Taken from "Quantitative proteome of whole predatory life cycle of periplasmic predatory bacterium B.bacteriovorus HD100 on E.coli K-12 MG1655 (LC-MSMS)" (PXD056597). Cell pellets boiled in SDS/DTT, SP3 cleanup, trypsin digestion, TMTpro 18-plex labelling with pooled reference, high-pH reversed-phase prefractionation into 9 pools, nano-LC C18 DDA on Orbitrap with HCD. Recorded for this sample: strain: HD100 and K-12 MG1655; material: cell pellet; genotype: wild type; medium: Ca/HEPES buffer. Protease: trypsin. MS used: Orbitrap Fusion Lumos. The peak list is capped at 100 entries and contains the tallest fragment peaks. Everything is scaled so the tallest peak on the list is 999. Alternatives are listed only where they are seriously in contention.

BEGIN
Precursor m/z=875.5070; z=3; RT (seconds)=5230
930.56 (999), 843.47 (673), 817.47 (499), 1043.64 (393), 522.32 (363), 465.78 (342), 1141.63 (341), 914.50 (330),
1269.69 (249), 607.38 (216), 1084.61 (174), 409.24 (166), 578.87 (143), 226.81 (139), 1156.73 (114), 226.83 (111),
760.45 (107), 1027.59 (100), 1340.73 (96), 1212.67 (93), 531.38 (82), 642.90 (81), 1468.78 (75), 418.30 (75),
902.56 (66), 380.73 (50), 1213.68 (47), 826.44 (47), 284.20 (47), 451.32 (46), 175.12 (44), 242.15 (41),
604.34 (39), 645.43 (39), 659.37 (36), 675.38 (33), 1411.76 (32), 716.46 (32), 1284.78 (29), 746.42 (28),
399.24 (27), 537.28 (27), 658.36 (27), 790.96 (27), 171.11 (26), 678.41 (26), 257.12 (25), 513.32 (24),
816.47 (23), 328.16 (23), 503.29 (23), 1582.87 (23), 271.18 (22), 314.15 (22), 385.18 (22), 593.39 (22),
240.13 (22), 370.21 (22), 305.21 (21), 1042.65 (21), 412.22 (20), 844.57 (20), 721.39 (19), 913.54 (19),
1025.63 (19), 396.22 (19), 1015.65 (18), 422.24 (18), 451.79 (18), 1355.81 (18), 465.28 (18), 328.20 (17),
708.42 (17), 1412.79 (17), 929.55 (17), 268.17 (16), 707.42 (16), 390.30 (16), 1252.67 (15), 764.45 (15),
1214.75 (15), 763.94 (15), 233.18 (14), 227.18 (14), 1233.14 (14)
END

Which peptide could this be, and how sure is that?
(+304.21)-LINDGLIIGAAGAGGLAPAATAGSLR
Assignment confidence: 99%

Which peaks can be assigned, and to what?
175.12 → y1 +R
503.29 → y5
604.34 → y6 +T
675.38 → y7 +A
746.42 → y8 +A
843.47 → y9 +P
422.24 → y9++
914.50 → y10 +A
1027.59 → y11 +L
1084.61 → y12 +G
1141.63 → y13 +G
1212.67 → y14 +A
1269.69 → y15 +G
1340.73 → y16 +A
1411.76 → y17 +A
1468.78 → y18 +G
418.30 → b1 +(+304.21)-L
531.38 → b2 +I
645.43 → b3 +N
760.45 → b4 +D
817.47 → b5 +G
930.56 → b6 +L
1043.64 → b7 +I
1156.73 → b8 +I
1284.78 → b10 +GA
1355.81 → b11 +A
271.18 → y2-NH3
826.44 → y9-NH3
1252.67 → y15-NH3
913.54 → b6-NH3
1025.63 → b7-H2O
390.30 → a1
902.56 → a6
1015.65 → a7
171.11 → int. GL
227.18 → int. LI
240.13 → int. APA
242.15 → int. IGA
257.12 → int. GAAG
284.20 → int. GLI
412.22 → int. PAATA
305.21 → whole tag

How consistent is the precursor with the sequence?
From the calculated m/z, 875.5067, an error of +0.4 ppm follows.

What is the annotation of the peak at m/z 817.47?
The peak at m/z 817.47 is the ion b5, which here means the first 5 residues (LINDG), charge 1+.

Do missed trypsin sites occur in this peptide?
No.